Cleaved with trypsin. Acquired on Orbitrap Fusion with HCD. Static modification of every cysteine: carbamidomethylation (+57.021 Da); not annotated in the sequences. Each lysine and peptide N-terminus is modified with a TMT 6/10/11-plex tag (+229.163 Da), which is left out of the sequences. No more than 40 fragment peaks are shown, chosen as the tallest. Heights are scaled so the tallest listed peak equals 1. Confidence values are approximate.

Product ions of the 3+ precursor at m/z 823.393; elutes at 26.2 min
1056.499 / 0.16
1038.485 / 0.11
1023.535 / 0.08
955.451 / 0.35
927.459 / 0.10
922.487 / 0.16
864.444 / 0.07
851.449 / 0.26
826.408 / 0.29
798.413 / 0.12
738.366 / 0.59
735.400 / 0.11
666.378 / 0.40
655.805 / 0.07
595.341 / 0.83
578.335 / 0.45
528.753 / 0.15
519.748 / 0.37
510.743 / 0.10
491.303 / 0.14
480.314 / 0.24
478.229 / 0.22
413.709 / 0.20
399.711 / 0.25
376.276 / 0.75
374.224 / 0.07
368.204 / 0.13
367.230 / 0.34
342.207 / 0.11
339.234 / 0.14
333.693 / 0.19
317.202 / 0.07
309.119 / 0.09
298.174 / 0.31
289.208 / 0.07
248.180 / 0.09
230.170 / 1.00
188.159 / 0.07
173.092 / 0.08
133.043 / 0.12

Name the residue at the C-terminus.
Residue: lysine (K).

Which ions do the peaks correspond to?
- y1 +K, 376.276
- y2 +D, 491.303
- y3 +S, 578.335
- y4 +C, 738.366
- y5 +I, 851.449
- y6 +A, 922.487
- y7 +T, 1023.535
- b1 +H, 367.230
- b2 +L, 480.314
- b3 +D, 595.341
- b3^2, 298.174
- b4 +A, 666.378
- b4^2, 333.693
- b5 +C, 826.408
- b5^2, 413.709
- b6 +E, 955.451
- b6^2, 478.229
- b7 +T, 1056.499
- b7^2, 528.753
- b7-H2O, 1038.485
- b7-H2O^2, 519.748
- a1, 339.234
- a5, 798.413
- a6, 927.459
- int AT, 173.092
- imm C(cam), 133.043
- cleaved tag, 230.170

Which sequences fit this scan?
HLDACETM(ox)GNATAICSDK (confident)

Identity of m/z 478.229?
Peak at m/z 478.229, assigned b6^2: the first 6 residues (HLDACE), charge 2+.

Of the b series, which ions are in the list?
b1, b2, b3, b4, b5, b6 and b7.